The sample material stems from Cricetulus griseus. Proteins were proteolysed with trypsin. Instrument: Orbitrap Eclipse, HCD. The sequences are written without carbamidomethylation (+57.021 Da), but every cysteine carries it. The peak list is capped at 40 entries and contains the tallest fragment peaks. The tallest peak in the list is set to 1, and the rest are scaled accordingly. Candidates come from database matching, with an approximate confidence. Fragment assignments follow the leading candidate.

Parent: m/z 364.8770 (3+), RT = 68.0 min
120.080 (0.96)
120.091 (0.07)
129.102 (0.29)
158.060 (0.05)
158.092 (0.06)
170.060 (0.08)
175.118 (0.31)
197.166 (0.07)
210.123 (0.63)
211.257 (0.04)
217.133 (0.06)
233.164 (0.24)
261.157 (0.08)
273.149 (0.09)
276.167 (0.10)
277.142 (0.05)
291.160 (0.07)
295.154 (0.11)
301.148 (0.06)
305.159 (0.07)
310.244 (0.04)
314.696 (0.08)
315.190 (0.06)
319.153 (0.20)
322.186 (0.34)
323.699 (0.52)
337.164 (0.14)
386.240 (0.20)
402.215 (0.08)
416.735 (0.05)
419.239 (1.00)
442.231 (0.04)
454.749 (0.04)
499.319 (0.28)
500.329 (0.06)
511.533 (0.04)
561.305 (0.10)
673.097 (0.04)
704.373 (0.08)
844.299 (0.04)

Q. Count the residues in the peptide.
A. 9 residues long.

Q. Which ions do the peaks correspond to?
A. 419.239 [y_3], 120.080 [F immonium], 210.123 [y_3(2+)], 322.186 [y_2], 175.118 [y_1], 233.164 [a_2], 561.305 [b_5], 704.373 [y_6], 261.157 [b_2], 402.215 [y_3-17], 305.159 [y_2-17], 301.148 [int. KDG], 158.092 [y_1-17], 416.735 [y_7(2+)]

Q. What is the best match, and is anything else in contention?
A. FLKDGLPFR (0.99)

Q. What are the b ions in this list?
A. b2 and b5.

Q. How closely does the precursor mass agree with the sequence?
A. The mass error is -3.3 ppm, as the calculated m/z is 364.8782.

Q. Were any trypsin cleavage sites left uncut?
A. Cleavage was missed after K3, for a total of 1.